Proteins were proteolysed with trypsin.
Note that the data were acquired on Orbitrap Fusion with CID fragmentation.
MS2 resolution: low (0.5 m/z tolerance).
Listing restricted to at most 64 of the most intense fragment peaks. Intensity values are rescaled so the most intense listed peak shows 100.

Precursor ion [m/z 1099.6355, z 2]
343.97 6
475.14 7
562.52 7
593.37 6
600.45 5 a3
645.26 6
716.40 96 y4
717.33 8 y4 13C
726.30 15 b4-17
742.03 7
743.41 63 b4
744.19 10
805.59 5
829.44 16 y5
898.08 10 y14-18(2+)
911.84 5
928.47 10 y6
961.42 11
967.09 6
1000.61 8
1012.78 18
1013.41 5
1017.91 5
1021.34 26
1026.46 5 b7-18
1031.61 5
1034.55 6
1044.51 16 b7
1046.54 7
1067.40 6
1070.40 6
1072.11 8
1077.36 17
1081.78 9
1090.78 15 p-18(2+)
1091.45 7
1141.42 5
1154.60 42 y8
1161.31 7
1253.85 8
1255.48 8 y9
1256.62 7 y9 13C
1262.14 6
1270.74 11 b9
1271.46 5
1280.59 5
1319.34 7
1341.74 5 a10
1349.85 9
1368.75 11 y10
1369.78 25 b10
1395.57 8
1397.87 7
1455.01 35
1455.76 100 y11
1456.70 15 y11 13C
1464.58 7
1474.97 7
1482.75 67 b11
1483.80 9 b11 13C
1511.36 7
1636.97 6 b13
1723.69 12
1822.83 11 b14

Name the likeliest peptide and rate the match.
(tmt)-RELDSITPEVLPGWK(tmt)
Est. probability: 99%
Alternative assignments: none in contention

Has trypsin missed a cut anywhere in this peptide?
1 left uncut: after R1.

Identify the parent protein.
MICOS complex subunit MIC60 (IMMT, Q16891), residues 371 to 385.

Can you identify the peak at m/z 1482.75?
The ion b11 gives the peak at m/z 1482.75; it corresponds to the first 11 residues (RELDSITPEVL), charge 1+.

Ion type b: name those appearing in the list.
b4, b7, b9, b10, b11, b13 and b14.